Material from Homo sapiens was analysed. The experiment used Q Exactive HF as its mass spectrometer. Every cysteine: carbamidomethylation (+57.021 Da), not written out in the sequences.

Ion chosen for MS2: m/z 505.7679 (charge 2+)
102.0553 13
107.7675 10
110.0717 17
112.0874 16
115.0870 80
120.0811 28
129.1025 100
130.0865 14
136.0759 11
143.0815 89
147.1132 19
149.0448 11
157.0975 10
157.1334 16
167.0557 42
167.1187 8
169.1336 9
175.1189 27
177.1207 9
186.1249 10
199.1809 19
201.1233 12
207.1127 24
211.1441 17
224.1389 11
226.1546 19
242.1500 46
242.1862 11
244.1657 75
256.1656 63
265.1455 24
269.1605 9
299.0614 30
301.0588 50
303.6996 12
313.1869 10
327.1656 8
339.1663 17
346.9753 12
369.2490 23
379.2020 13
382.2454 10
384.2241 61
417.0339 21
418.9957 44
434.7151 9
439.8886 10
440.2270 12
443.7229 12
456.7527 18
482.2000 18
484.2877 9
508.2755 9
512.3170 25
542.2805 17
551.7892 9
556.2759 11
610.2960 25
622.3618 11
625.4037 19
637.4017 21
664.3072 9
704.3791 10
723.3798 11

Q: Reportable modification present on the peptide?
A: Yes, record phosphorylation on S7.

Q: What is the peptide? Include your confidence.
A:
  TVVTKAS[Phospho]PK, 99%

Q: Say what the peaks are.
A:
129.1025,y1-H2O
130.0865,y1-NH3
147.1132,y1
201.1233,b2
226.1546,y2-H2O
244.1657,y2
256.1656,b5-H2O++
313.1869,y3-H3PO4
384.2241,y4-H3PO4
482.2000,y4
610.2960,y5